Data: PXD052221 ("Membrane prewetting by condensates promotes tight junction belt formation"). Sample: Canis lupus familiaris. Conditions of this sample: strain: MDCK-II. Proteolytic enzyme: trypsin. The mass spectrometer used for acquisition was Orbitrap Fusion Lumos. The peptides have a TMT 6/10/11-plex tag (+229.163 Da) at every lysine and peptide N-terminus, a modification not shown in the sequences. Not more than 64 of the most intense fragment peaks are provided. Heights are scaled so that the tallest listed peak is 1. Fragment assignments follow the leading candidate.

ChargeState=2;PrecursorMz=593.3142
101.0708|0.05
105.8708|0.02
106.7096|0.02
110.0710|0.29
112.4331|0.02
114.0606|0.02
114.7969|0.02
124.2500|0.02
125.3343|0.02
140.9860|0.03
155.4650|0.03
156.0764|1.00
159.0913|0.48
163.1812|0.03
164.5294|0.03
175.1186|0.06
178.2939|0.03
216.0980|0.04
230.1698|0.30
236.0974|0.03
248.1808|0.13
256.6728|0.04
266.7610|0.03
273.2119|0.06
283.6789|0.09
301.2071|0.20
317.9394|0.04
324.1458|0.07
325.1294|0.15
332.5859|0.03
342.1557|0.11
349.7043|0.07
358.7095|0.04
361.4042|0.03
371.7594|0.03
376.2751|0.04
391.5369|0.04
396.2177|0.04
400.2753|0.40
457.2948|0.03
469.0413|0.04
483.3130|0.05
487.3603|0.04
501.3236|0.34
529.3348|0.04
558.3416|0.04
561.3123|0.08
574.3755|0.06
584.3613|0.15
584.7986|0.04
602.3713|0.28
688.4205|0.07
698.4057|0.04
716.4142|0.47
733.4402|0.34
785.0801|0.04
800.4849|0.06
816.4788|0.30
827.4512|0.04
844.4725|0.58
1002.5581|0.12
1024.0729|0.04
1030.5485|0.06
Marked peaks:
Q immonium: 101.0708
H immonium: 110.0710
y1: 156.0764
W immonium: 159.0913
TN internal: 216.0980
whole tag: 230.1698
a1: 273.2119
b1: 301.2071
y2-H2O: 324.1458
y2: 342.1557
b2: 400.2753
b3-H2O: 483.3130
b3: 501.3236
a4: 574.3755
b4-H2O: 584.3613
precursor-NH3^2+: 584.7986
b4: 602.3713
a5: 688.4205
b5-H2O: 698.4057
b5: 716.4142
a6: 816.4788
b6-NH3: 827.4512
b6: 844.4725
a7: 1002.5581
b7: 1030.5485
Best hit: AVTTNQWH (0.99)
Mods: only the fixed ones | Calculated mass: 1184.6141 Da | Matched intensity: 74% | Bond coverage: 7 of 7 | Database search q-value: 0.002 | Neutral mass: 1184.614 Da | Specificity: one end was not made by the enzyme | Residues the ladder does not order: none